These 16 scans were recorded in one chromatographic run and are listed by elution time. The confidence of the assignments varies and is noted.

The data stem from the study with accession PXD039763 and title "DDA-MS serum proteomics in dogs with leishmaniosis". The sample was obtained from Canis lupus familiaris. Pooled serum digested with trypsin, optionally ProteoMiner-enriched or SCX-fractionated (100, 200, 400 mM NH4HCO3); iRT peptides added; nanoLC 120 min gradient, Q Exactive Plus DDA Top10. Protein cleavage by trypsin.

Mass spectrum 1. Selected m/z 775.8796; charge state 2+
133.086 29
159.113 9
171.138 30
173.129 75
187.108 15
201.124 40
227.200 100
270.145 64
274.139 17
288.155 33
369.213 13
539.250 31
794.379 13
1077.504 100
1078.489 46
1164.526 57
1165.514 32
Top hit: SLSVSPGETASISC(cam)R, probability 90%
Mods: carbamidomethylation on C14
Molecular formula: C62H107N19O25S
Peptide ends: one end was not made by the enzyme
Marked peaks: 159.11 = internal SV-CO, 173.13 = a2+, 187.11 = internal SV, 201.12 = b2+, 270.15 = b3-H2O+, 274.14 = internal SVS, 288.16 = b3+, 369.21 = b4-H2O+, 539.25 = y10++, 794.38 = y7+, 1077.50 = y10+, 1164.53 = y11+

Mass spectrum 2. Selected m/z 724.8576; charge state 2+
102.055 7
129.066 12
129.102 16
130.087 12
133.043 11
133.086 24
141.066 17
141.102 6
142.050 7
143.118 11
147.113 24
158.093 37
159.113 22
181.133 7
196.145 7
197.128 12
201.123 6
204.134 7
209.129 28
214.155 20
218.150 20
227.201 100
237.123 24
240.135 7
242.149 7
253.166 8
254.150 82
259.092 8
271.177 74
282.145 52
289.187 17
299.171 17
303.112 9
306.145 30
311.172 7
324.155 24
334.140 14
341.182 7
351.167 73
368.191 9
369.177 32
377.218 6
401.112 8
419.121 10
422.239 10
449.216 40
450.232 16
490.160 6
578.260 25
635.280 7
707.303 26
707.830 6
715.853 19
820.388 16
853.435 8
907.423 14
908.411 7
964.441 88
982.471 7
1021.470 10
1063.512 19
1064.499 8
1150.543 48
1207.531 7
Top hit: no reliable match

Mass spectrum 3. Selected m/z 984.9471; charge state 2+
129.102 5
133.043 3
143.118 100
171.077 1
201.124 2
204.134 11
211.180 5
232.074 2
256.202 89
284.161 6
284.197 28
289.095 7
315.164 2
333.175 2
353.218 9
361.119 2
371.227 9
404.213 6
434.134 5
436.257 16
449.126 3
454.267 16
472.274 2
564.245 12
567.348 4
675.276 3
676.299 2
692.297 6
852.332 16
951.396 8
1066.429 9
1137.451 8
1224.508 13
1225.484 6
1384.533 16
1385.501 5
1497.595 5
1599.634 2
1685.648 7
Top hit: (cam)-LLSTLC(cam)SADVC(cam)QC(cam)AEGK, probability 70%
Marked peaks: 129.10 = y1-H2O+, 133.04 = imm C(cam), 143.12 = a1+, 201.12 = internal LS, 204.13 = y2+, 232.07 = internal C(cam)A, 256.20 = a2+, 284.20 = b2+, 289.10 = internal C(cam)Q, 315.16 = y3-H2O+, 333.18 = y3+, 353.22 = b3-H2O+, 361.12 = internal C(cam)AE, 371.23 = b3+, 404.21 = y4+, 434.13 = internal C(cam)SAD, 449.13 = internal C(cam)QC(cam), 454.27 = b4-H2O+, 472.27 = b4+, 564.25 = y5+, 567.35 = b5-H2O+, 675.28 = y6-NH3+, 692.30 = y6+, 852.33 = y7+, 951.40 = y8+, 1066.43 = y9+, 1137.45 = y10+, 1224.51 = y11+, 1384.53 = y12+, 1497.60 = y13+

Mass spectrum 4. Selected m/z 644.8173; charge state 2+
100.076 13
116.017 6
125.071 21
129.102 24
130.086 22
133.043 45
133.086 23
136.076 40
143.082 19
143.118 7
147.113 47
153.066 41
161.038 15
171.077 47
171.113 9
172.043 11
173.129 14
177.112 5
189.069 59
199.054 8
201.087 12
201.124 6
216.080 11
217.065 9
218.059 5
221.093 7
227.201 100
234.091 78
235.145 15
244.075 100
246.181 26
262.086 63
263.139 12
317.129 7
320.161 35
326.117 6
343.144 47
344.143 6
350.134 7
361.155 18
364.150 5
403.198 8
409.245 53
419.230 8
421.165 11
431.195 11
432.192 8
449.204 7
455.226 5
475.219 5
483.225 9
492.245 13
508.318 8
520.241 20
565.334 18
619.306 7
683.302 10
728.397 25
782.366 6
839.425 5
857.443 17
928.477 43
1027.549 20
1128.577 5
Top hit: C(cam)TVAEYGVYVK, probability 99%
Mods: carbamidomethylation on C1
Molecular formula: C58H89N13O18S
Peptide ends: one end was not made by the enzyme
Marked peaks: 129.10 = y1-H2O+, 130.09 = y1-NH3+, 133.04 = a1+, 136.08 = imm Y, 143.12 = internal VA-CO, 147.11 = y1+, 171.11 = internal VA, 173.13 = internal TV-CO, 201.09 = internal AE, 201.12 = internal TV, 221.09 = internal YG, 234.09 = a2+, 235.15 = internal VY-CO, 244.08 = b2-H2O+, 246.18 = y2+, 262.09 = b2+, 263.14 = internal VY, 320.16 = internal YGV, 343.14 = b3-H2O+, 350.13 = internal EYG, 361.16 = b3+, 364.15 = internal AEY, 409.25 = y3+, 419.23 = internal GVYV, 432.19 = b4+, 449.20 = internal EYGV, 483.23 = internal YGVY, 508.32 = y4+, 565.33 = y5+, 728.40 = y6+, 839.43 = y7-H2O+, 857.44 = y7+, 928.48 = y8+, 1027.55 = y9+

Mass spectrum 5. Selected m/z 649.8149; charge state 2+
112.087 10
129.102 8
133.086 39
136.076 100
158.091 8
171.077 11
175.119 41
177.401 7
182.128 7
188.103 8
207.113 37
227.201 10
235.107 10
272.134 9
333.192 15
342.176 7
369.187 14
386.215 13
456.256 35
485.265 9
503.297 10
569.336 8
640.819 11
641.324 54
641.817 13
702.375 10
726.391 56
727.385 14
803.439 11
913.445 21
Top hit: AYTC(cam)TAQGIWK, probability 70%
Marked peaks: 129.10 = y1-H2O+, 136.08 = imm Y, 207.11 = a2+, 235.11 = b2+, 333.19 = y2+, 503.30 = y4+, 640.82 = parent-H2O++, 803.44 = y7+

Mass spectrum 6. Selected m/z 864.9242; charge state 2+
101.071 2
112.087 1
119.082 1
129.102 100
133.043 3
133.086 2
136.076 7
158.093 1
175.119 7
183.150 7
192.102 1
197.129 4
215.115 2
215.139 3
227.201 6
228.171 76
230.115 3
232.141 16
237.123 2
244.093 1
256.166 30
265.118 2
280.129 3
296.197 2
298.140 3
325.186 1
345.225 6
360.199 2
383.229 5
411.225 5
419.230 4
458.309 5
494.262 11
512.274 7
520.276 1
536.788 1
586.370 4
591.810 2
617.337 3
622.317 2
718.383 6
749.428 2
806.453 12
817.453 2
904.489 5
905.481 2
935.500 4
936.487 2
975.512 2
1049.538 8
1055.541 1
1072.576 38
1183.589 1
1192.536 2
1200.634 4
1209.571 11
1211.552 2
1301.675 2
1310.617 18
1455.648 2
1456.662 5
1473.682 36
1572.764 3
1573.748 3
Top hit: (cam)-VVYTC(cam)NEGYQLIGR, probability 65%
Marked peaks: 101.07 = imm Q, 112.09 = imm R-NH3, 129.10 = a1+, 133.04 = imm C(cam), 136.08 = imm Y, 158.09 = y1-NH3+, 175.12 = y1+, 215.12 = y2-NH3+, 228.17 = a2+, 232.14 = y2+, 237.12 = internal YT-CO, 244.09 = internal NE, 256.17 = b2+, 265.12 = internal YT, 345.23 = y3+, 419.23 = b3+, 458.31 = y4+, 520.28 = b4+, 586.37 = y5+, 749.43 = y6+, 806.45 = y7+, 935.50 = y8+, 1049.54 = y9+, 1192.54 = y10-NH3+, 1209.57 = y10+, 1310.62 = y11+, 1456.66 = y12-NH3+, 1473.68 = y12+

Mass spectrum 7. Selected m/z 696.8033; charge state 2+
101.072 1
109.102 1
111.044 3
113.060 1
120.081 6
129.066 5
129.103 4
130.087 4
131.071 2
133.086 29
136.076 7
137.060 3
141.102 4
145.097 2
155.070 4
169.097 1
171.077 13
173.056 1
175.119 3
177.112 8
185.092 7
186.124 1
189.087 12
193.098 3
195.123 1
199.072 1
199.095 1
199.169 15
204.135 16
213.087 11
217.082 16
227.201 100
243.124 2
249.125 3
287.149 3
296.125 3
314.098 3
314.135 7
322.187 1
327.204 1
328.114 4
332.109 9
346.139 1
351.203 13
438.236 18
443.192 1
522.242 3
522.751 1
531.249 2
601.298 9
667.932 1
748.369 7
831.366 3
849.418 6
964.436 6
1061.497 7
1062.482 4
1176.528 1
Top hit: no confident match

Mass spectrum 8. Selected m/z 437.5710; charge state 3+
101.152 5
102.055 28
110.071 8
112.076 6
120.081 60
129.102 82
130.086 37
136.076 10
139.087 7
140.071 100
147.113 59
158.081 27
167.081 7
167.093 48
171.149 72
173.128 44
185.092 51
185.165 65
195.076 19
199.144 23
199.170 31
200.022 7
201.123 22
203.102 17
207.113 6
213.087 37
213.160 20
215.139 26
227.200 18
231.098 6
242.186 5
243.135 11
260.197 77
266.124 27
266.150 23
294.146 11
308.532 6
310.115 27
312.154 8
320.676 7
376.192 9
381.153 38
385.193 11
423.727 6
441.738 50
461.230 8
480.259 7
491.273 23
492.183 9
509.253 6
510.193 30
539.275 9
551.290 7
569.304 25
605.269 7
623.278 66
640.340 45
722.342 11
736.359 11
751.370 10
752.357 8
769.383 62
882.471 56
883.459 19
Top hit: ETVVLEAH(cam)DLK, probability 60% / ETVVLEAHD(cam)LK, probability 15%
Marked peaks (top candidate): 102.06 = a1+, 110.07 = imm H, 129.10 = y1-H2O+, 130.09 = y1-NH3+, 147.11 = y1+, 203.10 = a2+, 213.09 = b2-H2O+, 231.10 = b2+, 242.19 = y2-H2O+, 260.20 = y2+, 312.15 = b3-H2O+, 320.68 = y5++, 376.19 = y6-H2O++, 381.15 = internal AH(cam)D, 385.19 = y6++, 441.74 = y7++, 491.27 = y8++, 510.19 = internal EAH(cam)D, 551.29 = y4-H2O+, 569.30 = y4+, 640.34 = y5+, 751.37 = y6-H2O+, 752.36 = y6-NH3+, 769.38 = y6+, 882.47 = y7+

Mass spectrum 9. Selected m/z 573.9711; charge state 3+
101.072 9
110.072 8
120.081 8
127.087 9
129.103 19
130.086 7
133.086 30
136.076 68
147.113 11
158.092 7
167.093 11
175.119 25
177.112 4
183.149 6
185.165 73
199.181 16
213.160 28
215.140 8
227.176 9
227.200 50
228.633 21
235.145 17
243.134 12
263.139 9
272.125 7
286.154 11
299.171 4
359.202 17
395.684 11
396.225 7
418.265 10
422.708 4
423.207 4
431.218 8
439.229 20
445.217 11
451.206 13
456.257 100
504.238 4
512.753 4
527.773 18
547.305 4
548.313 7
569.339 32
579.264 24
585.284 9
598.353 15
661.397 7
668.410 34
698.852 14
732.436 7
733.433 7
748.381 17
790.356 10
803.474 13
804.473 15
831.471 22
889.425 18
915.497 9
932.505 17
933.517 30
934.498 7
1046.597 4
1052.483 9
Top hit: GQAH(cam)QPNVYVLPPSR, probability 45% / (cam)-GQAHQPNVYVLPPSR, probability 25%
Marked peaks (top candidate): 101.07 = imm Q, 110.07 = imm H, 136.08 = imm Y, 158.09 = a2+, 175.12 = y1+, 185.17 = internal VL-CO, 213.16 = internal VL, 228.63 = y4++, 235.15 = internal VY-CO, 263.14 = internal VY, 359.20 = y3+, 395.68 = b7++, 423.21 = a4+, 439.23 = y4-NH3+, 445.22 = b8++, 451.21 = b4+, 456.26 = y4+, 569.34 = y5+, 579.26 = b5+, 668.41 = y6+, 790.36 = b7+, 831.47 = y7+, 889.43 = b8+, 1052.48 = b9+

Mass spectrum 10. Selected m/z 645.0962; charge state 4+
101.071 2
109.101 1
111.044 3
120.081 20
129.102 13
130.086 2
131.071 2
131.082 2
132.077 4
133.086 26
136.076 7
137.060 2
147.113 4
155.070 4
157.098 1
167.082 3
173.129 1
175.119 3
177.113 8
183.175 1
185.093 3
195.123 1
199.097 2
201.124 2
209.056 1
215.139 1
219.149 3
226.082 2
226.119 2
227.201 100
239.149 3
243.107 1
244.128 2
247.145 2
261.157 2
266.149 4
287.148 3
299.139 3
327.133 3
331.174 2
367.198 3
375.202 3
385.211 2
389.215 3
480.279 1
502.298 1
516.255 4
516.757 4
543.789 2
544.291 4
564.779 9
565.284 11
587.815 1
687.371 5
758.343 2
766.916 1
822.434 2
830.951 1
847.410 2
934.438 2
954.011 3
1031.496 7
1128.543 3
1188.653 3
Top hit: NQESLVFVQTDKPIYKPDQTVK, probability 90%
Mods: none
Molecular formula: C116H185N29O37
Marked peaks: 101.07 = imm Q, 120.08 = imm F, 129.10 = y1-H2O+, 130.09 = y1-NH3+, 136.08 = imm Y, 147.11 = y1+, 226.08 = b2-NH3+, 243.11 = b2+, 287.15 = y5-NH3++, 687.37 = y6+, 766.92 = y13++, 822.43 = y14-NH3++, 830.95 = y14++, 954.01 = y16++, 1188.65 = y10+

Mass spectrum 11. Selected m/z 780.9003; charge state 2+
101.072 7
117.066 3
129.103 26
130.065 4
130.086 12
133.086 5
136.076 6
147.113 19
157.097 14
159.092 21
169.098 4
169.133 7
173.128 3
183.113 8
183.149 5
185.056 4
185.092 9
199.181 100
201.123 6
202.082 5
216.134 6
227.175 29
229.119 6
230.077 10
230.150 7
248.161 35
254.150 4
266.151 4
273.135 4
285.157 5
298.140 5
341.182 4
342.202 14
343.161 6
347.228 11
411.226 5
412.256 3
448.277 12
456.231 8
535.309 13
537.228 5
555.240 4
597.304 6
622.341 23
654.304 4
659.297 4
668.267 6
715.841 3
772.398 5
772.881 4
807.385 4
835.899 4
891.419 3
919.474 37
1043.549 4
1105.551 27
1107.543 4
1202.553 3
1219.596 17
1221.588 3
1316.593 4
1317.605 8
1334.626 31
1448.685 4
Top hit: LLDNWD(-h2o)SLSSTVTK, probability 70% / LLDNWDS(-h2o)LSSTVTK, probability 20%
Marked peaks (top candidate): 129.10 = y1-H2O+, 130.09 = y1-NH3+, 147.11 = y1+, 159.09 = imm W, 173.13 = internal SL-CO, 183.11 = internal SL-H2O, 185.06 = internal D(-h2o)S, 199.18 = a2+, 201.12 = internal SL, 202.08 = internal DN-CO, 227.18 = b2+, 229.12 = internal LD, 230.08 = internal DN, 230.15 = y2-H2O+, 248.16 = y2+, 298.14 = internal D(-h2o)SL, 342.20 = b3+, 343.16 = internal LDN, 347.23 = y3+, 448.28 = y4+, 535.31 = y5+, 622.34 = y6+, 659.30 = y12-NH3++, 715.84 = y13-NH3++, 919.47 = y9+, 1105.55 = y10+, 1219.60 = y11+, 1317.61 = y12-NH3+, 1334.63 = y12+

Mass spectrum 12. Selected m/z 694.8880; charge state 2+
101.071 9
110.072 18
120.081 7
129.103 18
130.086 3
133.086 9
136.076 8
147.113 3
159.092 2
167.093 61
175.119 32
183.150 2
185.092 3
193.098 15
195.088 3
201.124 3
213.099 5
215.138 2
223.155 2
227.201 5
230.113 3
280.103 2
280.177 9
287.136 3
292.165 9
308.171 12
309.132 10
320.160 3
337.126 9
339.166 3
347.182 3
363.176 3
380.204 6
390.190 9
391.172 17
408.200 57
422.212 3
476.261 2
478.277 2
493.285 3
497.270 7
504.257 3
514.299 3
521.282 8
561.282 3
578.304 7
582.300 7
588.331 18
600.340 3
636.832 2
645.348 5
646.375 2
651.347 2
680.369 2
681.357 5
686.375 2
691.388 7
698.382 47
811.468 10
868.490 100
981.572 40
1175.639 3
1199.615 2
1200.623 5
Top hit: no peptide assigned

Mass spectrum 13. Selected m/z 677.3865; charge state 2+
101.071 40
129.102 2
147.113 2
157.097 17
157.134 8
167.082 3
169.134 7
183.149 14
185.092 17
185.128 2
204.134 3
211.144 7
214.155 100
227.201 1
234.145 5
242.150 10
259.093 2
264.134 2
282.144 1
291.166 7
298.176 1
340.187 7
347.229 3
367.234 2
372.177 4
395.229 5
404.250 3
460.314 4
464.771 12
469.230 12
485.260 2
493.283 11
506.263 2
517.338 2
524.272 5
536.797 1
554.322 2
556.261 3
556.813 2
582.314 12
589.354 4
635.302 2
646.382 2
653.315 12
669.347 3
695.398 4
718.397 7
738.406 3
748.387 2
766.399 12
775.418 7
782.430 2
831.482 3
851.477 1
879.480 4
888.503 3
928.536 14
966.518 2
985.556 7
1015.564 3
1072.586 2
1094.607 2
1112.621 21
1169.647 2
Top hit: (cam)-ALPSPIEEIISK, probability 40%
Marked peaks: 101.07 = a1+, 129.10 = y1-H2O+, 147.11 = y1+, 157.10 = internal PS-CO, 167.08 = internal PS-H2O, 183.15 = internal LP-CO, 185.09 = internal PS, 211.14 = internal LP, 214.16 = a2+, 234.15 = y2+, 242.15 = b2+, 259.09 = internal EE, 264.13 = internal PSP-H2O, 282.14 = internal PSP, 298.18 = internal LPS, 340.19 = internal PIE, 347.23 = y3+, 372.18 = internal IEE, 395.23 = internal LPSP, 460.31 = y4+, 464.77 = y8++, 469.23 = internal PIEE, 485.26 = internal IEEI, 524.27 = internal PSPIE, 556.81 = y10++, 582.31 = internal PIEEI, 589.35 = y5+, 653.32 = internal PSPIEE, 695.40 = internal PIEEII, 718.40 = y6+, 831.48 = y7+, 928.54 = y8+, 1015.56 = y9+, 1094.61 = y10-H2O+, 1112.62 = y10+

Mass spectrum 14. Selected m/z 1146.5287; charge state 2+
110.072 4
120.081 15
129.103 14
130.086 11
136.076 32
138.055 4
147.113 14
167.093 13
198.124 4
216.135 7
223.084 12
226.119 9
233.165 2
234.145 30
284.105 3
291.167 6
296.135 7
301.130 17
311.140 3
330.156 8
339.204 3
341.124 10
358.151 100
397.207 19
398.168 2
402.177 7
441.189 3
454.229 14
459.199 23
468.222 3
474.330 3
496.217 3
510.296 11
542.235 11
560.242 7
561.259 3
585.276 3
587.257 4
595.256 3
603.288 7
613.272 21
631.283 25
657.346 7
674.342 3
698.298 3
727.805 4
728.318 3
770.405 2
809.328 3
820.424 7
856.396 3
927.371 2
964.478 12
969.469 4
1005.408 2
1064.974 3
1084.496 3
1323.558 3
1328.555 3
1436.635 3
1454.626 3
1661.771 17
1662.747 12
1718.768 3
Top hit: YH(cam)TTAPQLDEDGSYFLYSK, probability 40% / (cam)-YHTTAPQLDEDGSYFLYSK, probability 35%
Marked peaks (top candidate): 110.07 = imm H, 120.08 = imm F, 129.10 = y1-H2O+, 130.09 = y1-NH3+, 136.08 = imm Y, 147.11 = y1+, 198.12 = internal PQ-CO, 216.14 = y2-H2O+, 226.12 = internal PQ, 234.15 = y2+, 296.14 = internal H(cam)T, 311.14 = internal YF, 330.16 = a2+, 339.20 = internal PQL, 358.15 = b2+, 397.21 = y3+, 398.17 = internal SYF, 441.19 = b3-H2O+, 454.23 = internal PQLD, 459.20 = b3+, 468.22 = internal H(cam)TTA, 510.30 = y4+, 542.24 = b4-H2O+, 560.24 = b4+, 603.29 = a5+, 613.27 = b5-H2O+, 631.28 = b5+, 698.30 = internal PQLDED, 727.81 = b13-H2O++, 820.42 = y6+, 856.40 = b7+, 964.48 = y8+, 969.47 = b8+, 1084.50 = b9+, 1323.56 = y11+, 1454.63 = b13-H2O+, 1661.77 = y14+

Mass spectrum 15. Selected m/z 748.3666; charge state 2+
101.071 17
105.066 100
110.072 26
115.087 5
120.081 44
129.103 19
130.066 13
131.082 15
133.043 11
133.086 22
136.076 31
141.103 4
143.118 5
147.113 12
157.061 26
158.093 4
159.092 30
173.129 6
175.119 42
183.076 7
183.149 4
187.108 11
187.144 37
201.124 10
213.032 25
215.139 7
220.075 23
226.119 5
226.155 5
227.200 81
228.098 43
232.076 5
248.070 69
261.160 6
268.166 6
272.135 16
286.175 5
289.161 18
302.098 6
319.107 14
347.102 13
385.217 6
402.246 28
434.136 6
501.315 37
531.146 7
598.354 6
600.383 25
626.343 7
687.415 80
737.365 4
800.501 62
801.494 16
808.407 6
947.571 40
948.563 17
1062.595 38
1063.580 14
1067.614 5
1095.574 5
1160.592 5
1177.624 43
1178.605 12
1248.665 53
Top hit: SC(cam)ADDFLSVVLNR, probability 99%
Mods: carbamidomethylation on C2
Molecular formula: C63H102N18O22S
Peptide ends: one end was not made by the enzyme
Marked peaks: 120.08 = imm F, 133.04 = imm C(cam), 158.09 = y1-NH3+, 173.13 = internal LS-CO, 175.12 = y1+, 187.11 = internal SV, 201.12 = internal LS, 220.08 = a2+, 232.08 = internal C(cam)A, 248.07 = b2+, 261.16 = internal FL, 268.17 = internal SVV-H2O, 272.14 = y2-NH3+, 286.18 = internal SVV, 289.16 = y2+, 302.10 = internal ADD, 319.11 = b3+, 347.10 = internal C(cam)AD, 385.22 = y3-NH3+, 402.25 = y3+, 434.14 = b4+, 501.32 = y4+, 531.15 = b5-H2O+, 600.38 = y5+, 687.42 = y6+, 800.50 = y7+, 947.57 = y8+, 1062.60 = y9+, 1160.59 = y10-NH3+, 1177.62 = y10+, 1248.67 = y11+

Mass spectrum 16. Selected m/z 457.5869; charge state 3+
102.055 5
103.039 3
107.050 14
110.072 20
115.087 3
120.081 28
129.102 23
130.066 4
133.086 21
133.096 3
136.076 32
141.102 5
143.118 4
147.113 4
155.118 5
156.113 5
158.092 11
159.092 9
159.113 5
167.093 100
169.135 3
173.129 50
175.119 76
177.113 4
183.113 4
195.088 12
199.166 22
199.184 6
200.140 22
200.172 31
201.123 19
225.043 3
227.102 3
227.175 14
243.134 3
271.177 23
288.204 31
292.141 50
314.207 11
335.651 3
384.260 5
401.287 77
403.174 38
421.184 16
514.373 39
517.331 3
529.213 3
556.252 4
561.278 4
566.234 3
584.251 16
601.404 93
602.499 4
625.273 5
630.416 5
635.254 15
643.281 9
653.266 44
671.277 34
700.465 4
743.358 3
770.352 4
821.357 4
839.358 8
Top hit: H(cam)PEYSVSLLLR, probability 65% / (cam)-HPEYSVSLLLR, probability 25%
Marked peaks (top candidate): 102.06 = imm E, 110.07 = imm H, 136.08 = imm Y, 158.09 = y1-NH3+, 167.09 = a1+, 173.13 = internal SL-CO, 175.12 = y1+, 183.11 = internal SL-H2O, 201.12 = internal SL, 227.10 = internal PE, 227.18 = internal LL, 271.18 = y2-NH3+, 288.20 = y2+, 292.14 = b2+, 314.21 = internal SLL, 384.26 = y3-NH3+, 401.29 = y3+, 403.17 = b3-H2O+, 421.18 = b3+, 514.37 = y4+, 556.25 = a4+, 566.23 = b4-H2O+, 584.25 = b4+, 601.40 = y5+, 643.28 = a5+, 653.27 = b5-H2O+, 671.28 = b5+, 770.35 = b6+